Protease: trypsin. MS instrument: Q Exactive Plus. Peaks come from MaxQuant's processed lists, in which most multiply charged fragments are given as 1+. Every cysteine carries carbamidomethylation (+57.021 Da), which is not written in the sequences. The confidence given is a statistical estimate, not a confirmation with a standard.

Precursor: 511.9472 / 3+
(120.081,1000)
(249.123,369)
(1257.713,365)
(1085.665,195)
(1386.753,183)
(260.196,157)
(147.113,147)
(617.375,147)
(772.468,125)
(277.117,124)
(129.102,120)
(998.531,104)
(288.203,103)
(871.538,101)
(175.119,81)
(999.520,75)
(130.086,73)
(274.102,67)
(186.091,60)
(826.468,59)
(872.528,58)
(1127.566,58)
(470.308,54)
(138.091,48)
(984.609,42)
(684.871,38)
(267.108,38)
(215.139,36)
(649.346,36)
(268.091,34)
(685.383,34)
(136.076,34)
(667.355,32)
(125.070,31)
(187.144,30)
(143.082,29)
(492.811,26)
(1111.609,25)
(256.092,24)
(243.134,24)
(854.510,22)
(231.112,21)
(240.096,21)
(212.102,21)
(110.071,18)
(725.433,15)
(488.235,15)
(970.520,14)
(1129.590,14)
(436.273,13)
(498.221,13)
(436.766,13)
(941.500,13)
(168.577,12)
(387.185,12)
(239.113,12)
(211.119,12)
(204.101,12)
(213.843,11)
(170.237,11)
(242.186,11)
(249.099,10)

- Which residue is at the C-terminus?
  Residue: lysine (K).

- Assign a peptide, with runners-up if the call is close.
  #1 FEGDTLVNRIELK, probability 99%

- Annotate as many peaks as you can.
  147.113 is y1, 260.196 is y2, 772.468 is y6, 871.538 is y7, 436.273 is y7++, 984.609 is y8, 492.811 is y8++, 1085.665 is y9, 1257.713 is y11, 1386.753 is y12, 277.117 is b2, 129.102 is y1-H2O, 130.086 is y1-NH3, 242.186 is y2-H2O, 854.510 is y7-NH3, 684.871 is y12-H2O++, 249.123 is a2, 187.144 is int(TL-CO), 215.139 is int(TL), 243.134 is int(IE), 256.092 is int(GDT-H2O), 274.102 is int(GDT), 387.185 is int(GDTL), 120.081 is immonium F

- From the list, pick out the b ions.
  b2.

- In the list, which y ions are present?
  y1, y2, y6, y7, y8, y9, y11 and y12.